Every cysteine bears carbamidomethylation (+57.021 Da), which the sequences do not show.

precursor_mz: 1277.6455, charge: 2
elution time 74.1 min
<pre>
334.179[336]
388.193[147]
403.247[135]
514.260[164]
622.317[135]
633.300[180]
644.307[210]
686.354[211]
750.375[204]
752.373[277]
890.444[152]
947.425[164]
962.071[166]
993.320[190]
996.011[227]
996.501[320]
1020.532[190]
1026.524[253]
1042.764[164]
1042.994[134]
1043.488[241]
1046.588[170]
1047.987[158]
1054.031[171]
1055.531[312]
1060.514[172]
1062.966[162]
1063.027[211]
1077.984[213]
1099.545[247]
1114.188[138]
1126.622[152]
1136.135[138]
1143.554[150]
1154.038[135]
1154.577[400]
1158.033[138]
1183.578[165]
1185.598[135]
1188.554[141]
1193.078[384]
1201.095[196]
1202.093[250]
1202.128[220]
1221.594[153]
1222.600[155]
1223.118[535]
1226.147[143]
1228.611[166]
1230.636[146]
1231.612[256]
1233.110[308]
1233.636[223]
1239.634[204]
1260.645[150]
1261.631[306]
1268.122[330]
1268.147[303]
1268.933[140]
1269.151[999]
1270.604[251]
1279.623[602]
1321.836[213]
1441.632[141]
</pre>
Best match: VPSMVSTSLNAEALQYLQGYLQAA (confidence 60%) / other (confidence 40%)
Fragment annotation:
| m/z | ion |
|---|---|
| 622.317 | y6+ |
| 750.375 | y7+ |
| 1026.524 | y9+ |
| 1154.577 | y10+ |
| 1270.604 | b13-NH3+ |

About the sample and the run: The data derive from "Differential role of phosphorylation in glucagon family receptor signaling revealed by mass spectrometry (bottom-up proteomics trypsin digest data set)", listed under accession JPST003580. Sample species: Homo sapiens. Sample details: strain: FreeStyle 293-F; material: cells; treatment: vehicle (DMSO); time: 10 min. Protease: trypsin.